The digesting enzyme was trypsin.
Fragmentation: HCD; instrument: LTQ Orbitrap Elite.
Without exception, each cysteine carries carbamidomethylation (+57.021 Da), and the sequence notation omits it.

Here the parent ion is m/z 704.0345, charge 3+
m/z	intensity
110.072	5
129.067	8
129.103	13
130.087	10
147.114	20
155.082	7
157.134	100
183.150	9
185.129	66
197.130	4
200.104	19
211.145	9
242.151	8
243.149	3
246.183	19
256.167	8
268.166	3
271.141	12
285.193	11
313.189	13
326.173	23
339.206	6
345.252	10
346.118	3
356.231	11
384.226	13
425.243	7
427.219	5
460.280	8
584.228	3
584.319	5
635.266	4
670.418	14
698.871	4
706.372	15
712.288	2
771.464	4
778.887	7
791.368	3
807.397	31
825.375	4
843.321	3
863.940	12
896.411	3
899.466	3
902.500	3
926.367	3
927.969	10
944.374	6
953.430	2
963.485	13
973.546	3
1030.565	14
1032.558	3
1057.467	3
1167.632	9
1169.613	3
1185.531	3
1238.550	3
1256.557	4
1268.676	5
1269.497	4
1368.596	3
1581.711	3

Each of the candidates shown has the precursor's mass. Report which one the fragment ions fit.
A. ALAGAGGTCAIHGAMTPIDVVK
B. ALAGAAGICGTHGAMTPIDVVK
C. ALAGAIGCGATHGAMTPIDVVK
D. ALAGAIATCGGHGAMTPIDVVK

Select C (ALAGAIGCGATHGAMTPIDVVK). b and y ion matches: 19 for A, 20 for B, 23 for C and 20 for D.

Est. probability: 99%
Fragment assignments: 157.134 [a2], 185.129 [b2], 807.397 [y16^2], 326.173 [internal-PID], 147.114 [y1], 200.104 [internal-AGA], 246.183 [y2], 670.418 [y6], 1030.565 [y10], 313.189 [b4], 963.485 [y20^2], 129.103 [y1-H2O], 384.226 [b5], 863.940 [y17^2], 356.231 [a5], 285.193 [a4], 130.087 [y1-NH3], 927.969 [y19^2], 345.252 [y3], 211.145 [internal-PI], 1167.632 [y11], 183.150 [internal-PI-CO], 242.151 [internal-LAG], 129.067 [internal-AG], 256.167 [b3], 460.280 [y4], 425.243 [internal-PIDV], 778.887 [y15^2], 584.319 [y11^2], 110.072 [H immonium], 1268.676 [y12], 427.219 [internal-TPID], 771.464 [y7], 698.871 [y14^2], 899.466 [y18^2], 973.546 [y9], 902.500 [y8], 346.118 [internal-GCGA]